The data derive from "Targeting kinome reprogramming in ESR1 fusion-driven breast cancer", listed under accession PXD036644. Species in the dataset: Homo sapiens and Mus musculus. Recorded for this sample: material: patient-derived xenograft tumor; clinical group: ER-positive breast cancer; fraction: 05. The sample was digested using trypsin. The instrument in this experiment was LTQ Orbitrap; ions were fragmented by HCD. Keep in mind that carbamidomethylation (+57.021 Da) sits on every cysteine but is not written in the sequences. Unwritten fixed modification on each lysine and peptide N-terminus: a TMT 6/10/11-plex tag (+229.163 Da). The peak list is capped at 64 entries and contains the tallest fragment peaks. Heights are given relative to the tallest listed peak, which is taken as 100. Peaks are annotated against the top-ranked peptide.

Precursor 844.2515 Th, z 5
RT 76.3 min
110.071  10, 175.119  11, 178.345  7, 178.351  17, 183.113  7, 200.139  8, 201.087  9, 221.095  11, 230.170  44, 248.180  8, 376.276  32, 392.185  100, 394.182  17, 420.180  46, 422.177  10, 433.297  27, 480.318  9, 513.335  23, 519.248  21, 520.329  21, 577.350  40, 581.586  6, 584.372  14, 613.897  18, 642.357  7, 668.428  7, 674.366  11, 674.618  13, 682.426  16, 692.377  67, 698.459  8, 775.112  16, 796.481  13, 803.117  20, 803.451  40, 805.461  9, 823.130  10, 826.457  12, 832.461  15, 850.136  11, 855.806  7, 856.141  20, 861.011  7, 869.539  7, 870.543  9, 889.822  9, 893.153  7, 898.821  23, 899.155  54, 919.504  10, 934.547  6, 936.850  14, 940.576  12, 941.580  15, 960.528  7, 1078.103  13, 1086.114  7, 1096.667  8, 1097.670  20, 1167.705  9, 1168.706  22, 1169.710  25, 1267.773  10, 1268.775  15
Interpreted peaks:
cleaved tag: 230.170
y4: 577.350
y1: 376.276
y2: 433.297
y3: 520.329
b8^2+: 613.897
b9^2+: 682.426
b11^2+: 796.481
y5-NH3: 674.366
H immonium: 110.071
b5^2+: 480.318
Putative peptide: TIGTKPVAHIDQFTADM[+15.9949]LGSAELAEEVNLNGSGK (uncertain)
Measured neutral mass: 4216.221 Da